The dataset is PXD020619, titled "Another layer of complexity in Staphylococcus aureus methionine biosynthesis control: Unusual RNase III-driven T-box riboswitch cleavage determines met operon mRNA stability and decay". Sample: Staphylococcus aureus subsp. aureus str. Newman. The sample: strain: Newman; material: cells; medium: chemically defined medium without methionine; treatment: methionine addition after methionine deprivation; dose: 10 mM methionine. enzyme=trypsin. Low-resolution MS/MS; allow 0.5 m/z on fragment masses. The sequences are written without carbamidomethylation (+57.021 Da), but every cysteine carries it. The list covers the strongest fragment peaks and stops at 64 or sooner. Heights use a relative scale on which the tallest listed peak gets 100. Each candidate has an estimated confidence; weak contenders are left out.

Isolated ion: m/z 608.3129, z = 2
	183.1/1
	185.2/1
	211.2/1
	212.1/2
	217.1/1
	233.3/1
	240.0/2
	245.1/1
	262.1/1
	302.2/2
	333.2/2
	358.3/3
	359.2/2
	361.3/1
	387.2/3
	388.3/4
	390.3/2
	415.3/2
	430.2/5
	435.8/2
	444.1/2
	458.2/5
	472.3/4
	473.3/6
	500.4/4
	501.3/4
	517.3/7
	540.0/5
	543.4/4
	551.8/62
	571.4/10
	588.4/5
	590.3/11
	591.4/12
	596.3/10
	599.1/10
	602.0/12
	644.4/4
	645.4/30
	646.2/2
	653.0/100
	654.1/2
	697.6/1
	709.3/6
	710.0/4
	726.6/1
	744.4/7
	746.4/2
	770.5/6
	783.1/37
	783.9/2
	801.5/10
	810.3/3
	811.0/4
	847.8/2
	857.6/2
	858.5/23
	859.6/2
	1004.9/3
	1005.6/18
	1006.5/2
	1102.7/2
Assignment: LPFGGVGASGMGR[Label:13C(6)15N(4)] (confident, 99%)
Elemental formula: C46[13C]6H84N12[15N]4O15S
Error: +0.6 ppm
Explained intensity: 42%
Backbone bonds with an ion: 10 of 12
Organism: Staphylococcus aureus
Measured neutral mass: 1214.611 Da
Order not shown by the fragments: G10-G12
Peak assignments:
  185.2 y1
  430.2 y4
  517.3 y5
  588.4 y6
  645.4 y7
  744.4 y8
  801.5 y9
  858.5 y10
  1005.6 y11
  551.8 y12^2+
  358.3 b3
  415.3 b4
  472.3 b5
  571.4 b6
  500.4 y5-NH3
  599.1 prec-H2O^2+
  646.2 y7 iso1
  859.6 y10 iso1
  1006.5 y11 iso1